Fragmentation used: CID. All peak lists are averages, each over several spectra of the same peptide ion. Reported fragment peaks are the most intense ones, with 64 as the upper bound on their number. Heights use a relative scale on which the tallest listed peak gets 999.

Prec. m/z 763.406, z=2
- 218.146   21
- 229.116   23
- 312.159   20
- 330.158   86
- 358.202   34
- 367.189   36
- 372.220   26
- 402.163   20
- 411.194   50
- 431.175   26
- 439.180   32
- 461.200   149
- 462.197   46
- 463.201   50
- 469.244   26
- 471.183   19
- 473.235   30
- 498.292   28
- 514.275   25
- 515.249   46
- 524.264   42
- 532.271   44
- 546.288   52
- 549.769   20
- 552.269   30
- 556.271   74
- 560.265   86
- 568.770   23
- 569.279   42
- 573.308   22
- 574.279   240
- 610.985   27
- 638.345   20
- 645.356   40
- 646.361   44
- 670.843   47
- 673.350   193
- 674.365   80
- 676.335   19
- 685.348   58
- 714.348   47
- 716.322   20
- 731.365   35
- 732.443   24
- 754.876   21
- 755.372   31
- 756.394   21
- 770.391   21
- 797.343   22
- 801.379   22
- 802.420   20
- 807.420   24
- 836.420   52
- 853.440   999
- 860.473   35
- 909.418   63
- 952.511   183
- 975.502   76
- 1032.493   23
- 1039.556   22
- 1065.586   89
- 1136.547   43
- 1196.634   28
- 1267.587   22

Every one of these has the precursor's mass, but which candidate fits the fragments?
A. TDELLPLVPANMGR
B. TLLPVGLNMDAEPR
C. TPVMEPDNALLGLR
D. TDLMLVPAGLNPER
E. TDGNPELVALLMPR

The peptide is TDLMLVPAGLNPER (D). Matched ions (b and y): 0 for A, 1 for B, 0 for C, 12 for D and 0 for E.

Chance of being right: 99%
Annotation: 229.116: internal DL; 312.159: b3-H2O; 330.158: b3; 461.200: b4; 462.197: b4 isotope; 473.235: internal DLML; 515.249: y4; 546.288: a5; 556.271: b5-H2O; 574.279: b5; 645.356: a6; 646.361: y12-H2O²⁺; 673.350: b6; 674.365: b6 isotope; 685.348: y6; 754.876: p-NH3²⁺; 755.372: p-NH3²⁺ isotope; 756.394: y7; 770.391: b7; 836.420: y8-NH3; 853.440: y8; 952.511: y9; 1065.586: y10; 1196.634: y11